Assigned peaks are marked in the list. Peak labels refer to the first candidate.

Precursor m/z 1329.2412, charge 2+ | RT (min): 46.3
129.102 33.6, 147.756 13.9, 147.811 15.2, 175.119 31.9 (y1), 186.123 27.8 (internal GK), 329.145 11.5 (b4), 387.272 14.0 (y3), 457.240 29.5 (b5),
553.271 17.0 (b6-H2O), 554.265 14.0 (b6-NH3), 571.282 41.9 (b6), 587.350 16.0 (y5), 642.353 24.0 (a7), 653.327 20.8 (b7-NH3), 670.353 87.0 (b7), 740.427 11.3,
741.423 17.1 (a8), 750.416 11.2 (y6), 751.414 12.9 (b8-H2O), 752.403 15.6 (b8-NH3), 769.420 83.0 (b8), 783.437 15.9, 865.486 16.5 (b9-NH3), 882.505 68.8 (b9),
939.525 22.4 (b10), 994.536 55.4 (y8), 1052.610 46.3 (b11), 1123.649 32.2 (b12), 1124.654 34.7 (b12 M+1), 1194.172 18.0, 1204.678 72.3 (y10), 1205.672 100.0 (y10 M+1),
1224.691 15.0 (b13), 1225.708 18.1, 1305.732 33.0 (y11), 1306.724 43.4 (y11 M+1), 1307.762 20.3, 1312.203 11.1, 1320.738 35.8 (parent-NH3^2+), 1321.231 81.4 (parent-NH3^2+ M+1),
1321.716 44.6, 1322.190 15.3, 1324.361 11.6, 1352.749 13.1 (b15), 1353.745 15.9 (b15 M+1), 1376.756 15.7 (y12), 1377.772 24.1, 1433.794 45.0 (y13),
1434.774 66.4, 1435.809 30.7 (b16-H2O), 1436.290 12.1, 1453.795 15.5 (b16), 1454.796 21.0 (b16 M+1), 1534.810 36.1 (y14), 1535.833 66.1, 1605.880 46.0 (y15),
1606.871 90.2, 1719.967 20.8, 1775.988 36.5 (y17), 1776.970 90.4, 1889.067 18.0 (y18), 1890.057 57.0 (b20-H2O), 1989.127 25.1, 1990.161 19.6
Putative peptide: AAEGKNVVLGLATGATPLPFYAELVR
Reliability: confident
Could also be: n/a
Modified residues: none; Formula: C122H197N31O35; Precursor error: +3.4 ppm; Matched intensity: 70%; Bond coverage: 18 of 25; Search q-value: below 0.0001; From protein: Glucosamine-6-phosphate deaminase (nagB, B2UN29); Order not shown by the fragments: A1-G4, P17-L18, P19-F20, A22-E23, L24-V25

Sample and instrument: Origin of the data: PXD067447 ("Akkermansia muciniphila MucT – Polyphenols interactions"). The sample analysed here came from Akkermansia muciniphila ATCC BAA-835. Experimental condition: strain: MucT (ATCC BAA-835); material: cells; medium: basal medium; treatment: vehicle control; time: 21 h. Proteolysis: trypsin. Recorded with HCD fragmentation (instrument: Orbitrap Exploris 480).